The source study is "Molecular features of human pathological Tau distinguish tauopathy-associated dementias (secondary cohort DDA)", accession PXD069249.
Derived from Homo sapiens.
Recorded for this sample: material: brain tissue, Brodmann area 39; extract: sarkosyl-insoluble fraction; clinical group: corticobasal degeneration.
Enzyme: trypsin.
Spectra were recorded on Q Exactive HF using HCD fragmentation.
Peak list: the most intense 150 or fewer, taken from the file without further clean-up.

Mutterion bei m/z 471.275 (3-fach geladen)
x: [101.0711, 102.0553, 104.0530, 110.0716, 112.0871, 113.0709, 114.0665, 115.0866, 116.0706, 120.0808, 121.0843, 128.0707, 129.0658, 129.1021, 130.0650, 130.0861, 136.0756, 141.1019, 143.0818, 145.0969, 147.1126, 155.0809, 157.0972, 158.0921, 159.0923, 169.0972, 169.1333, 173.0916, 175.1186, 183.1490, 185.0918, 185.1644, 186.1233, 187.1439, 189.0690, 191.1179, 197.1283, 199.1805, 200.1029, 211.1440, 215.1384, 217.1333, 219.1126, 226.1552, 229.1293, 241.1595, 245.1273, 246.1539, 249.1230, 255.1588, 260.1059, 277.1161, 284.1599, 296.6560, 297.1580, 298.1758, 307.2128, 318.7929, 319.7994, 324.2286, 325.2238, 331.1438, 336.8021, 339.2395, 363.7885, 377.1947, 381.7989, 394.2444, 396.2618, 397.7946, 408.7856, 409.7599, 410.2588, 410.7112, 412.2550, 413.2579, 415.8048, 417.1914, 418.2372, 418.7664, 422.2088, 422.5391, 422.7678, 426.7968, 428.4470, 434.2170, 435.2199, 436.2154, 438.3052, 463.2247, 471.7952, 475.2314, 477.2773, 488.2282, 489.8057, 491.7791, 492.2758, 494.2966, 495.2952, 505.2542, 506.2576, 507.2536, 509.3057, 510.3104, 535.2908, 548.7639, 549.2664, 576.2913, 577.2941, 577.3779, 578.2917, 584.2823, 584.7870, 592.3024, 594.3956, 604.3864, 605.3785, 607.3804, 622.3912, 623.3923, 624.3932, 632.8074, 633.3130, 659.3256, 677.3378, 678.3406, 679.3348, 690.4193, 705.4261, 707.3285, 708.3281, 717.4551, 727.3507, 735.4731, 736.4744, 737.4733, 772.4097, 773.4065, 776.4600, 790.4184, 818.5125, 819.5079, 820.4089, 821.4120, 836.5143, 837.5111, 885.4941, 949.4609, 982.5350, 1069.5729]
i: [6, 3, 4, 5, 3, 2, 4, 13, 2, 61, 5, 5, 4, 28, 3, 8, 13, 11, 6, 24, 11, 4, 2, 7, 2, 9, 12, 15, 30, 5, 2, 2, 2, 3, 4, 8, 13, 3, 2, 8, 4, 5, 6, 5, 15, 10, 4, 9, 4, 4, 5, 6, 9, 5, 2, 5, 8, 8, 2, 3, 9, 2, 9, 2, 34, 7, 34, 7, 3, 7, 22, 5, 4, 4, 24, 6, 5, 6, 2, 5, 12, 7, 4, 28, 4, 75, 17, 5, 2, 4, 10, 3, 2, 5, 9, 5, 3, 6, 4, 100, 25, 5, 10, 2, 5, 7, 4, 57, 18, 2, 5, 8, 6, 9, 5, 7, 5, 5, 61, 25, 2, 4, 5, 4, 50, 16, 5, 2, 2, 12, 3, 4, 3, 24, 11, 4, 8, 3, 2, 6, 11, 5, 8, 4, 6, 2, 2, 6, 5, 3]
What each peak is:
- y1+ +R, 175.1186
- y2+ +A, 246.1539
- y3+ +M, 377.1947
- y4+ +G, 434.2170
- y5+ +A, 505.2542
- y6+ +A, 576.2913
- y7+ +T, 677.3378
- y8+ +L, 790.4184
- b2+ +KP, 226.1552
- b3+ +V, 325.2238
- b4+ +S, 412.2550
- b5+ +P, 509.3057
- b5++, 255.1588
- b6+ +L, 622.3912
- b7+ +L, 735.4731
- b8+ +T, 836.5143
- b8++, 418.7664
- b10++ +AA, 489.8057
- y1-NH3+, 158.0921
- y2-NH3+, 229.1293
- y4-NH3+, 417.1914
- y5-NH3+, 488.2282
- y7-H2O+, 659.3256
- y8-H2O+, 772.4097
- y9-H2O+, 885.4941
- y10-H2O+, 982.5350
- y10-H2O++, 491.7791
- y11-H2O+, 1069.5729
- y11-H2O++, 535.2908
- b3-H2O+, 307.2128
- b4-H2O+, 394.2444
- b6-H2O+, 604.3864
- b7-H2O+, 717.4551
- b8-H2O+, 818.5125
- b8-H2O++, 409.7599
- a6+, 594.3956
- int. AG-CO, 101.0711
- int. AA-CO, 115.0866
- int. AG, 129.0658
- int. AA, 143.0818
- int. TA-CO, 145.0969
- int. TA-H2O, 155.0809
- int. SP-CO, 157.0972
- int. PV-CO, 169.1333
- int. TA, 173.0916
- int. PL-CO, 183.1490
- int. SP, 185.0918
- int. LT-CO, 187.1439
- int. GM, 189.0690
- int. PV, 197.1283
- int. AAG, 200.1029
- int. PL, 211.1440
- int. LT, 215.1384
- int. AGM, 260.1059
- int. PVS, 284.1599
- int. SPL, 298.1758
- int. PLL, 324.2286
- int. AAGM, 331.1438
- int. PVSPL, 494.2966
- int. PVSPLL, 607.3804
- Imm-M, 104.0530
- Imm-R-NH3, 112.0871
- b8-H2O++ iso1, 410.2588
- b4+ iso1, 413.2579
- y4+ iso1, 435.2199
- y5+ iso1, 506.2576
- b5+ iso1, 510.3104
- y6+ iso1, 577.2941
- b6+ iso1, 623.3923
- b6+ iso2, 624.3932
- y7+ iso1, 678.3406
- b7+ iso1, 736.4744
- b7+ iso2, 737.4733
- y8-H2O+ iso1, 773.4065
- b8+ iso1, 837.5111
Proposed sequence: KPVSPLLTAAGMAR (prob. 99%)
Elemental formula: C62H110N18O17S
Species: Homo sapiens
Residues the ladder does not order: K1-P2